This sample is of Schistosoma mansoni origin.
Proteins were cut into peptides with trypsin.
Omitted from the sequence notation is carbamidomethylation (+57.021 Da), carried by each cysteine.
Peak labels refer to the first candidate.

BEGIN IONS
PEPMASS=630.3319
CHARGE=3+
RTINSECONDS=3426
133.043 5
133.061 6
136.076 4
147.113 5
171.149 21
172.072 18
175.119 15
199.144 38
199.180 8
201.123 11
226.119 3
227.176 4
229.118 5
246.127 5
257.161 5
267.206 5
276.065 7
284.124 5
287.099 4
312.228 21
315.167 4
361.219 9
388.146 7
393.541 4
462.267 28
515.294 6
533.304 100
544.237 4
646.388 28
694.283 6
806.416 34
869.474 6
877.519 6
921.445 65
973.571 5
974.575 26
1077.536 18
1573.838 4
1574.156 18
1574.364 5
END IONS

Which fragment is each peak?
533.304 (y5), 921.445 (y8), 199.144 (b2), 806.416 (y7), 462.267 (y4), 646.388 (y6), 312.228 (b3), 171.149 (a2), 172.072 (internal GGG), 1077.536 (y10), 175.119 (y1), 361.219 (y3), 199.180 (internal IL-CO), 276.065 (internal DC), 869.474 (b10), 515.294 (y5-H2O), 133.043 (immonium C(cam)), 257.161 (y2-NH3), 287.099 (internal GGGD), 227.176 (internal IL)

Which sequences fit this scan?
VVILGGGDTGVDCIATSVR
Certainty: 0.99